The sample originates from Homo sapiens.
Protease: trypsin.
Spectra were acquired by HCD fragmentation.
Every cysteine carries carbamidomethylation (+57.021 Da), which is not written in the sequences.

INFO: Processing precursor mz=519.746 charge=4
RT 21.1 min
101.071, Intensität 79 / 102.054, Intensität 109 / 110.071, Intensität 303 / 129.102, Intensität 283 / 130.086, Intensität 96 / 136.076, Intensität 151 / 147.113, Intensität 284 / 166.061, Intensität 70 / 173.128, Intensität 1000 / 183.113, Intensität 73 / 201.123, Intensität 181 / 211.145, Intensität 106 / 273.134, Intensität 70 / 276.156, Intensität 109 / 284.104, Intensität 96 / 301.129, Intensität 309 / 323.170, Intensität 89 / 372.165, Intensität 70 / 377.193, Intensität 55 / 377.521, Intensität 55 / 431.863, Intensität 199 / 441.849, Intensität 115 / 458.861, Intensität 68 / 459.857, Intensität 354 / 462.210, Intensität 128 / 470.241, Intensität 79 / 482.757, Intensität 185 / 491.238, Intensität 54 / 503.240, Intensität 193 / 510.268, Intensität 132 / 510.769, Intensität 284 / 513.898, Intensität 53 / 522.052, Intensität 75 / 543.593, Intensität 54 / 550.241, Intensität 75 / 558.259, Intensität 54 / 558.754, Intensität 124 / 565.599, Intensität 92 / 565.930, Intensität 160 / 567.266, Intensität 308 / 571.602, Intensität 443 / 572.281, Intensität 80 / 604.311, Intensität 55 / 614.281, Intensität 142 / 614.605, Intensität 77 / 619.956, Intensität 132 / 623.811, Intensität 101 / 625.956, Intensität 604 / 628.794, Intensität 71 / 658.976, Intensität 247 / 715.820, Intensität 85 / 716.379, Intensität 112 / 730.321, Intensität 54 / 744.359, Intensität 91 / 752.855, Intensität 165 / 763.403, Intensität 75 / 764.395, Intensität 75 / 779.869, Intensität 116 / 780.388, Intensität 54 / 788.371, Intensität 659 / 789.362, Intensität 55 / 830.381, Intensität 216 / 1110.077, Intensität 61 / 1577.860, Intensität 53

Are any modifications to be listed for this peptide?
Nope.

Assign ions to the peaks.
147.11 y1, 503.24 y8^2, 567.27 y9^2, 623.81 y10^2, 752.86 y12^2, 788.37 y13^2, 571.60 y14^3, 625.96 y15^3, 658.98 y16^3, 201.12 b2, 572.28 b5, 830.38 b7, 779.87 b13^2, 129.10 y1-H2O, 130.09 y1-NH3, 558.26 y9-H2O^2, 558.75 y9-NH3^2, 183.11 b2-H2O, 173.13 a2, 273.13 int YH-CO, 301.13 int YH, 372.17 int YHA, 101.07 imm Q, 102.05 imm E, 110.07 imm H, 136.08 imm Y

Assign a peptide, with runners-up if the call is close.
TVYHAEEIQCNGRSFHK
Posterior probability: 0.99

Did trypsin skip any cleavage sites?
Yes, 1: after R13.